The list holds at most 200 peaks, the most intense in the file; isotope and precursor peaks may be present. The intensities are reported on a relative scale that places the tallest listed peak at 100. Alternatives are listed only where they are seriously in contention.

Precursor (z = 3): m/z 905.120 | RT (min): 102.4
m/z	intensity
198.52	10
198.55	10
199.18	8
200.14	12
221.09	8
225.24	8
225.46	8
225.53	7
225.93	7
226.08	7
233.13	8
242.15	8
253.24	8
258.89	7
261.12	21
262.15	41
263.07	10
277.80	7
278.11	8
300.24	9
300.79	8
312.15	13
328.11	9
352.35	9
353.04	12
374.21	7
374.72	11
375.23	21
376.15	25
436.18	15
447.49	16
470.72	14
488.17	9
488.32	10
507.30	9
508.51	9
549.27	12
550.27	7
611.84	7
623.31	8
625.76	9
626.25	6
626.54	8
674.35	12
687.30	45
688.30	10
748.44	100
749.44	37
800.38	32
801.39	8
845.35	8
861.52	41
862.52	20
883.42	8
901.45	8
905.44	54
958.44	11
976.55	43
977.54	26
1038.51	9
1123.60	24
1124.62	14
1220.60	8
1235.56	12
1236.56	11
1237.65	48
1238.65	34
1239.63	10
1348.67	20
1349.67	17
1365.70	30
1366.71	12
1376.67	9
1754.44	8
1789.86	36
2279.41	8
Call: IM[+15.9949]DPDVITGYNIQNFDLPYLISR
Assignment confidence: 99%
Formula: C123H189N29O38S; Monoisotopic mass: 2712.3469 Da; Matched intensity: 65%; Protein match: DNA polymerase delta catalytic subunit (POLD1, P28340); Residues: 387-409; Taxon: Homo sapiens
Peaks accounted for: 262.15 y2, 375.23 y3, 488.32 y4, 748.44 y6, 374.72 y6(2+), 861.52 y7, 976.55 y8, 1123.60 y9, 1237.65 y10, 1365.70 y11, 261.12 b2, 376.15 b3, 687.30 b6, 800.38 b7, 901.45 b8, 958.44 b9, 1235.56 b11, 1348.67 b12, 674.35 y11-H2O(2+), 312.15 b3-CH4SO, 623.31 b6-CH4SO, 883.42 b8-H2O, 233.13 a2, 221.09 internal-GY, 242.15 internal-IQ, 263.07 internal-M[+15.9949]D, 278.11 internal-YN, 328.11 internal-DPD, 374.21 internal-LPY, 436.18 internal-TGYN, 688.30 b6 iso1, 749.44 y6 iso1, 801.39 b7 iso1, 862.52 y7 iso1, 1124.62 y9 iso1, 1236.56 b11 iso1, 1238.65 y10 iso1, 1349.67 b12 iso1

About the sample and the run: Derived from Homo sapiens. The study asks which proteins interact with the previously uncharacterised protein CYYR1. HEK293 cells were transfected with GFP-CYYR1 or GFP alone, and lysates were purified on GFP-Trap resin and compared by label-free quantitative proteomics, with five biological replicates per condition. The sample: strain: HEK293; material: cell lysate; extract: GFP-Trap affinity pull-down. The proteins were cleaved with trypsin. The mass spectrometer used was Q Exactive HF-X, with HCD as the fragmentation method.